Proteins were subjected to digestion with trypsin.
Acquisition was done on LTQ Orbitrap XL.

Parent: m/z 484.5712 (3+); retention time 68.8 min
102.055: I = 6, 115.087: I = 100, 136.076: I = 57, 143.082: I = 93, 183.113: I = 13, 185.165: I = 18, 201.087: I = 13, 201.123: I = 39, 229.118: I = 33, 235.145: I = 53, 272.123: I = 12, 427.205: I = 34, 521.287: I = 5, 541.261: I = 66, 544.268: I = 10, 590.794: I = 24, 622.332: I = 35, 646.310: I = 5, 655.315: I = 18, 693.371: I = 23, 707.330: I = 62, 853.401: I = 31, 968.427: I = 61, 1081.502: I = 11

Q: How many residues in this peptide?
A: A total of 13 residues.

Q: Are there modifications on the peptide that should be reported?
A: Yes, carbamidomethylation on C7.

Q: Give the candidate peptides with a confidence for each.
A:
#1 AAEVIDC[Carbamidomethyl]ATMSRK (very strong, 98%)

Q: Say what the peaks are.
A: 521.287: y4, 622.332: y5, 693.371: y6, 853.401: y7, 427.205: y7++, 968.427: y8, 1081.502: y9, 541.261: y9++, 590.794: y10++, 655.315: y11++, 143.082: b2, 272.123: b3, 646.310: y11-H2O++, 115.087: a2, 201.087: internal AE, 201.123: internal EV-CO, 229.118: internal EV, 102.055: immonium E

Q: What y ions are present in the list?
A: y4, y5, y6, y7, y8, y9, y10 and y11.